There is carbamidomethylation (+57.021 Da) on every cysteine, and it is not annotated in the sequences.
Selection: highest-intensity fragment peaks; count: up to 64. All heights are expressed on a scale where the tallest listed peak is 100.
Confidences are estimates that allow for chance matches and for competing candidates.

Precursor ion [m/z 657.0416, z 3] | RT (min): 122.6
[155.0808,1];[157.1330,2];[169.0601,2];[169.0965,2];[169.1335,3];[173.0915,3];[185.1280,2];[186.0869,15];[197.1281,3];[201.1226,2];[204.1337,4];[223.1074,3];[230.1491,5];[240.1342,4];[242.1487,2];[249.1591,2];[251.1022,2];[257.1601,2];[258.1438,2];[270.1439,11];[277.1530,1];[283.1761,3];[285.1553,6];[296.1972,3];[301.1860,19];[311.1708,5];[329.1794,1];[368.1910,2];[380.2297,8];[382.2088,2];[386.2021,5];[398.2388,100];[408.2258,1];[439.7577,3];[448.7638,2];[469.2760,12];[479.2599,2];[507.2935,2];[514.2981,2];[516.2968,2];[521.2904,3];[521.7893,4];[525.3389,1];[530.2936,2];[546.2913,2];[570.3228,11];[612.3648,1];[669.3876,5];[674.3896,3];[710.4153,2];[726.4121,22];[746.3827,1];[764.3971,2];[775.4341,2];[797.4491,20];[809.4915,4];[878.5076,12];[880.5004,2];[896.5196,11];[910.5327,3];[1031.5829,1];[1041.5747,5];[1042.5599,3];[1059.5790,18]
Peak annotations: 204.1337 [y2], 301.1860 [y3], 398.2388 [y4], 469.2760 [y5], 570.3228 [y6], 669.3876 [y7], 726.4121 [y8], 797.4491 [y9], 910.5327 [y10], 186.0869 [b2], 285.1553 [b3], 386.2021 [b4], 514.2981 [b5], 710.4153 [b7], 809.4915 [b8], 896.5196 [b9], 448.7638 [b9++], 1059.5790 [b10], 530.2936 [b10++], 283.1761 [y3-H2O], 380.2297 [y4-H2O], 277.1530 [y6-NH3++], 169.0601 [b2-NH3], 368.1910 [b4-H2O], 878.5076 [b9-H2O], 439.7577 [b9-H2O++], 1041.5747 [b10-H2O], 1042.5599 [b10-NH3], 521.2904 [b10-H2O++], 257.1601 [a3], 1031.5829 [a10], 155.0808 [int(PG)], 157.1330 [int(IA-CO)], 169.0965 [int(AP)], 169.1335 [int(PV-CO)], 173.0915 [int(TA)], 185.1280 [int(IA)], 197.1281 [int(PV)], 201.1226 [int(VT)], 223.1074 [int(SY-CO)], 230.1491 [int(TK)], 240.1342 [int(GVT-H2O)], 242.1487 [int(IAG)], 251.1022 [int(SY)], 258.1438 [int(GVT)], 270.1439 [int(TAP)], 296.1972 [int(PVV)], 329.1794 [int(AGVT)], 546.2913 [int(PVVSY)], 521.7893 [b10-H2O++ isotope]
Likeliest peptide: ANVTKPVVSYIAGVTAPPGK - 0.99
Monoisotopic mass: 1968.1044 Da; Precursor error: -0.7 ppm; Cleavages seen: 16 of 19; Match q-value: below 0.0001; From protein: Succinate--CoA ligase [ADP-forming] subunit alpha (sucD, Q51567); Location: 224-243; Organism: Pseudomonas aeruginosa

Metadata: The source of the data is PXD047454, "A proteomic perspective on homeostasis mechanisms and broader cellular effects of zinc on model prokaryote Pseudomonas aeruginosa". Sample species: Pseudomonas aeruginosa PAO1. The sample: material: cells; medium: M9 minimal medium; time: 16 h (mid-log phase). Digestion was done with trypsin. MS used: Q Exactive.